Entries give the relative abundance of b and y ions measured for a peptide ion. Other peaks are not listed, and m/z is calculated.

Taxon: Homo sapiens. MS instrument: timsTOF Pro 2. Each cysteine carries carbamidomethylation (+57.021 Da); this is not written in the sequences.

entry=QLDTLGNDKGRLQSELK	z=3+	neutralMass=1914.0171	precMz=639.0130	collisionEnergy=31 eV
ProductMz | RelativeIntensity | annotation
---: | ---: | ---:
672.87 | 100.0 | y12++
779.93 | 73.1 | y14++
729.41 | 72.7 | y13++
893.99 | 55.7 | y16++
837.44 | 50.2 | y15++
628.33 | 43.1 | b6
587.33 | 37.9 | y10++
529.82 | 37.2 | y9++
656.35 | 31.6 | b12++
1198.62 | 30.4 | b11
828.42 | 27.7 | b15++
571.31 | 26.9 | b5
604.33 | 26.5 | y5
644.35 | 24.5 | y11++
357.18 | 22.1 | b3
458.22 | 20.6 | b4
476.27 | 20.6 | y4
930.54 | 20.2 | y8
465.77 | 19.0 | y8++
493.25 | 18.6 | b9++
599.81 | 17.0 | b11++
884.96 | 16.2 | b16++
1173.66 | 11.1 | y10
1344.72 | 4.0 | y12
//

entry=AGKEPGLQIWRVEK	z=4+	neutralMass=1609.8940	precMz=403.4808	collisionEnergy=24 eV
ProductMz | RelativeIntensity | annotation
---: | ---: | ---:
386.20 | 100.0 | b4
531.32 | 73.2 | y4
536.32 | 72.0 | y8++
375.22 | 63.4 | y3
717.40 | 56.1 | y5
613.36 | 50.0 | y10++
958.55 | 45.1 | y7
540.28 | 42.7 | b6
830.49 | 39.0 | y6
//

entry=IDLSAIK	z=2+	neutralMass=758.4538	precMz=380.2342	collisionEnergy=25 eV
ProductMz | RelativeIntensity | annotation
---: | ---: | ---:
646.38 | 100.0 | y6
418.27 | 47.2 | y4
531.35 | 30.5 | y5
342.20 | 30.0 | b3
331.23 | 29.4 | y3
429.23 | 29.4 | b4
260.20 | 25.9 | y2
500.27 | 14.2 | b5
//

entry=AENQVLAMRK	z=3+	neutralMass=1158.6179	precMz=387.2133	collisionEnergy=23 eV
ProductMz | RelativeIntensity | annotation
---: | ---: | ---:
505.29 | 100.0 | y4
618.38 | 75.8 | y5
544.80 | 63.0 | y9++
423.25 | 61.2 | y7++
480.28 | 60.6 | y8++
717.44 | 43.0 | y6
542.26 | 33.9 | b5
434.25 | 22.4 | y3
303.21 | 17.6 | y2
845.50 | 15.1 | y7
//

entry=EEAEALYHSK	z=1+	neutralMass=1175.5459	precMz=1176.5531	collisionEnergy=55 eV
ProductMz | RelativeIntensity | annotation
---: | ---: | ---:
530.21 | 100.0 | b5
718.39 | 76.2 | y6
1030.45 | 64.3 | b9
371.20 | 60.7 | y3
643.29 | 60.7 | b6
943.42 | 54.8 | b8
918.47 | 47.6 | y8
534.27 | 45.2 | y4
847.43 | 40.5 | y7
647.35 | 33.3 | y5
806.36 | 13.1 | b7
//

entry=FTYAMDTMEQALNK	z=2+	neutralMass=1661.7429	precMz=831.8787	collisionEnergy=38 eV
ProductMz | RelativeIntensity | annotation
---: | ---: | ---:
412.19 | 100.0 | b3
573.34 | 100.0 | y5
614.26 | 85.3 | b5
1049.49 | 83.2 | y9
374.24 | 60.8 | y3
1516.64 | 57.3 | b13
934.47 | 54.5 | y8
729.29 | 51.8 | b6
1218.48 | 49.7 | b10
702.38 | 49.0 | y6
961.38 | 49.0 | b8
833.42 | 45.5 | y7
1414.63 | 38.5 | y12
445.28 | 35.7 | y4
483.22 | 28.7 | b4
830.34 | 28.7 | b7
1180.53 | 18.2 | y10
1251.57 | 14.7 | y11
//

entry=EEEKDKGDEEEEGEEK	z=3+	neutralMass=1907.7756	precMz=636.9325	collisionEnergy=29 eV
ProductMz | RelativeIntensity | annotation
---: | ---: | ---:
466.20 | 100.0 | b8++
631.26 | 94.9 | b5
817.32 | 82.3 | b14++
516.23 | 77.2 | b4
825.85 | 74.7 | y14++
276.16 | 73.4 | y2
752.80 | 68.4 | b13++
659.77 | 64.6 | b11++
462.22 | 63.3 | y4
639.77 | 63.3 | y11++
697.28 | 60.7 | y12++
761.33 | 55.7 | y13++
1093.42 | 54.4 | y9
591.26 | 53.2 | y5
881.84 | 49.4 | b15++
931.40 | 38.0 | b8
978.39 | 34.2 | y8
720.30 | 30.4 | y6
1060.44 | 30.4 | b9
1393.56 | 15.2 | y12
595.25 | 13.9 | b10++
849.35 | 12.7 | y7
//

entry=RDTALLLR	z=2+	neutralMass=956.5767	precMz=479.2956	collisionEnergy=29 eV
ProductMz | RelativeIntensity | annotation
---: | ---: | ---:
801.48 | 100.0 | y7
783.47 | 70.1 | b7
557.30 | 58.4 | b5
686.46 | 57.5 | y6
444.22 | 41.1 | b4
670.39 | 39.3 | b6
373.18 | 29.9 | b3
401.29 | 29.4 | y3
272.14 | 28.0 | b2
585.41 | 26.2 | y5
288.20 | 24.8 | y2
514.37 | 22.4 | y4
//

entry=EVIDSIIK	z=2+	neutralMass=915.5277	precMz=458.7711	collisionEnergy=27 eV
ProductMz | RelativeIntensity | annotation
---: | ---: | ---:
575.34 | 100.0 | y5
688.42 | 99.4 | y6
373.28 | 74.4 | y3
460.31 | 60.5 | y4
787.49 | 32.2 | y7
657.35 | 25.7 | b6
342.20 | 17.1 | b3
//

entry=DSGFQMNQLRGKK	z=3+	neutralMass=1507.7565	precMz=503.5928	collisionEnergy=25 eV
ProductMz | RelativeIntensity | annotation
---: | ---: | ---:
551.81 | 100.0 | y9++
625.35 | 63.9 | y10++
422.26 | 55.1 | y7++
487.78 | 55.1 | y8++
653.86 | 50.0 | y11++
697.37 | 49.4 | y12++
843.52 | 43.0 | y7
974.56 | 42.4 | y8
332.23 | 40.5 | y3
407.16 | 36.7 | b4
908.36 | 34.2 | b8
488.33 | 31.6 | y4
535.21 | 30.4 | b5
260.09 | 27.9 | b3
729.47 | 17.1 | y6
601.41 | 13.9 | y5
//

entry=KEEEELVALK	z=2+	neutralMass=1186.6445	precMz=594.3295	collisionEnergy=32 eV
ProductMz | RelativeIntensity | annotation
---: | ---: | ---:
430.30 | 100.0 | y4
928.46 | 92.0 | b8
1059.56 | 92.0 | y9
516.23 | 72.0 | b4
930.51 | 72.0 | y8
543.39 | 70.0 | y5
758.36 | 65.0 | b6
387.19 | 62.0 | b3
801.47 | 58.0 | y7
645.27 | 55.0 | b5
672.43 | 49.0 | y6
1041.55 | 46.0 | b9
331.23 | 30.0 | y3
857.43 | 24.0 | b7
//

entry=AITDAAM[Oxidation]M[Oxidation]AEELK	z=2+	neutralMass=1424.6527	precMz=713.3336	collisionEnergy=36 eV
ProductMz | RelativeIntensity | annotation
---: | ---: | ---:
260.20 | 100.0 | y2
1241.54 | 96.6 | y11
389.24 | 94.3 | y3
908.39 | 93.2 | b9
1140.49 | 92.0 | y10
518.28 | 77.3 | y4
1037.43 | 69.3 | b10
1166.47 | 65.9 | b11
690.31 | 62.5 | b7
589.32 | 61.4 | y5
736.35 | 54.5 | y6
1025.46 | 54.5 | y9
883.39 | 50.0 | y7
1279.55 | 48.9 | b12
543.28 | 29.5 | b6
954.43 | 14.8 | y8
472.24 | 11.4 | b5
//

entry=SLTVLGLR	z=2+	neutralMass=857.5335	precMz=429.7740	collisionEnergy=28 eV
ProductMz | RelativeIntensity | annotation
---: | ---: | ---:
658.42 | 100.0 | y6
458.31 | 55.5 | y4
345.22 | 25.4 | y3
557.38 | 24.8 | y5
771.51 | 24.1 | y7
514.32 | 3.3 | b5
//